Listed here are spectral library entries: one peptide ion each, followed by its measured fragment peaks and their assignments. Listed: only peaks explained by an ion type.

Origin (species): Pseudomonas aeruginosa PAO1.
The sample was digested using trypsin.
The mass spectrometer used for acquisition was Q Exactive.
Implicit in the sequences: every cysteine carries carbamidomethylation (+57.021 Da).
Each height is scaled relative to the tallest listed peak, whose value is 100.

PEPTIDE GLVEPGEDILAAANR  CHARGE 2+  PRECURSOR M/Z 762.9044
171.112 22 b2
175.119 15 y1
270.181 30 b3
284.124 8 internal EPG
289.161 3 y2
302.098 4 internal GED
371.230 4 a4
399.148 16 internal PGED
399.223 4 b4
431.235 11 y4
485.242 29 y5-NH3
502.275 24 y5
512.234 4 internal PGEDI
563.797 26 y11^2
615.355 24 y6
728.440 17 y7
843.469 13 y8
972.511 3 y9
1029.526 14 y10
1126.586 100 y11
1237.601 4 y12-H2O
1255.631 11 y12
Reliability: 0.99

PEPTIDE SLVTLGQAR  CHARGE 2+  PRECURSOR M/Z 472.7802
158.093 4 y1-NH3
173.128 100 a2
175.119 14 y1
183.113 5 b2-H2O
185.165 11 internal LV-CO
187.145 4 internal TL-CO
201.123 71 b2
213.160 4 internal LV
215.139 4 internal TL
229.131 2 y2-NH3
246.157 2 y2
282.181 7 b3-H2O
300.192 5 b3
374.216 2 y3
383.229 4 b4-H2O
414.211 6 y4-NH3
431.236 44 y4
527.291 2 y5-NH3
544.319 36 y5
627.356 2 y6-H2O
628.344 2 y6-NH3
645.367 81 y6
726.426 2 y7-H2O
744.442 44 y7
Reliability: 0.99

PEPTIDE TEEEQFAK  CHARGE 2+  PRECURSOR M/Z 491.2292
203.102 100 a2
213.087 9 b2-H2O
218.149 20 y2
231.096 45 b2
365.217 32 y3
369.140 20 internal EEQ-H2O
387.151 21 internal EEQ
476.250 6 y4-NH3
493.277 10 y4
622.318 19 y5
733.349 10 y6-H2O
751.359 47 y6
880.403 10 y7
Reliability: 0.99

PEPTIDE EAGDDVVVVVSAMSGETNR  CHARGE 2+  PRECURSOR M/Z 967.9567
175.119 10 y1
288.082 12 internal GDD
359.118 9 internal AGDD
470.158 22 b5-H2O
569.217 29 b6-H2O
576.273 11 y5
587.230 39 b6
663.309 11 y6
668.285 12 b7-H2O
686.291 15 b7
785.364 13 b8
865.384 18 y8
952.414 69 y9
1051.481 68 y10
1150.552 100 y11
1249.609 97 y12
1348.692 62 y13
Reliability: 0.99